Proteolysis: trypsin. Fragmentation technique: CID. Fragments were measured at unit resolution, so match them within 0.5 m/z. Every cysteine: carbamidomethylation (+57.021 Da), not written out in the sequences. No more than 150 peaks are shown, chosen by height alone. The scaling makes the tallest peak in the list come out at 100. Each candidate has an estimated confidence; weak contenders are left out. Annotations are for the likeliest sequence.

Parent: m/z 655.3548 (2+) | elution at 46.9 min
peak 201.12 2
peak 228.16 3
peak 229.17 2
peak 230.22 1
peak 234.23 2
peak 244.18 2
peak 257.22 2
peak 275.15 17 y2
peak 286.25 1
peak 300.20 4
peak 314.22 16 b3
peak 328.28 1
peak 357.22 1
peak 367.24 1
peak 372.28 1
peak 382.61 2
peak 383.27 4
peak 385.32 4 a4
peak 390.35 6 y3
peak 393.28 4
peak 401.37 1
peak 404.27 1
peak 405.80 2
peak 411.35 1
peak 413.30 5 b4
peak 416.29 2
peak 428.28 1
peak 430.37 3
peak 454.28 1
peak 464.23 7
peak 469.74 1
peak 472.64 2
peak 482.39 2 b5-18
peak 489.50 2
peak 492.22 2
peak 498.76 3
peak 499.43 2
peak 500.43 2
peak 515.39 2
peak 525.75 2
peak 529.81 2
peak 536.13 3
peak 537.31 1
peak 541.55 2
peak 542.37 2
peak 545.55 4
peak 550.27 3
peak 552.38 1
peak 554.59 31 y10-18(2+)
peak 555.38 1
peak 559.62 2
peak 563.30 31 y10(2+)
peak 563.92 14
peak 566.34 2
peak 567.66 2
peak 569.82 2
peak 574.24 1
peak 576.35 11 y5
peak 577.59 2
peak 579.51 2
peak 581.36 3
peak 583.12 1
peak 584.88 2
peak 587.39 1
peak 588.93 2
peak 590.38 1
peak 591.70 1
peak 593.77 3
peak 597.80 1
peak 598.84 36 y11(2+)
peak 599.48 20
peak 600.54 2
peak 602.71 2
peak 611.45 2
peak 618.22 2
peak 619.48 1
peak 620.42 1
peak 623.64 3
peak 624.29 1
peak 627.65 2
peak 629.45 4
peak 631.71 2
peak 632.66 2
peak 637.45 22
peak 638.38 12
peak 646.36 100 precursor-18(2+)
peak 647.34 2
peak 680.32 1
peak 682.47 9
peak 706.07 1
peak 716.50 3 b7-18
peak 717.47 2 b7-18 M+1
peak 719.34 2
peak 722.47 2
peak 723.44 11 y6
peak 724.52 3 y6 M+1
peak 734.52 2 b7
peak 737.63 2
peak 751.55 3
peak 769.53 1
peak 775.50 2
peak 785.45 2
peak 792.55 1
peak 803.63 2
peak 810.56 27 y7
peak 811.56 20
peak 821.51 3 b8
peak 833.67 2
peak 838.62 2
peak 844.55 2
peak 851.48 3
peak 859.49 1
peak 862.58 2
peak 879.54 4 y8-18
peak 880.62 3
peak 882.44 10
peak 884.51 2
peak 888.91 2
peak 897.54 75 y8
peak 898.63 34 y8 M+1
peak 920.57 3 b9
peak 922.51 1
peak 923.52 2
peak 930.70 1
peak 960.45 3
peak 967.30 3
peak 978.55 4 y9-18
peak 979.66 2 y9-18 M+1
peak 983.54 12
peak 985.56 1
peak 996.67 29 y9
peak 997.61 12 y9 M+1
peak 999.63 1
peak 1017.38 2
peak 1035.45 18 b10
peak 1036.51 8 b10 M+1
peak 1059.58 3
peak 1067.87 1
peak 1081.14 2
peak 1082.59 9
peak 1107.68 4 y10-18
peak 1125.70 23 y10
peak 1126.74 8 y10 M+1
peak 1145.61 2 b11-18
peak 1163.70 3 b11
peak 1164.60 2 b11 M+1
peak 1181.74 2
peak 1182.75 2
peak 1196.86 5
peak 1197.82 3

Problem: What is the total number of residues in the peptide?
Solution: The peptide has 12 residues.

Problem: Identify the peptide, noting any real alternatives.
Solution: IAEVSSFSVDKK
Match confidence: firm
Other contenders: nothing close

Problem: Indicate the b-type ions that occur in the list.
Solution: b3, b4, b7, b8, b9, b10 and b11.

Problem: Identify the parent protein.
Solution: NADH dehydrogenase-like protein YjlD (yjlD, P80861), residues 77 to 88.

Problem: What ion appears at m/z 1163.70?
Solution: m/z 1163.70 is assigned as b11, that is, the first 11 residues (IAEVSSFSVDK), charge 1+.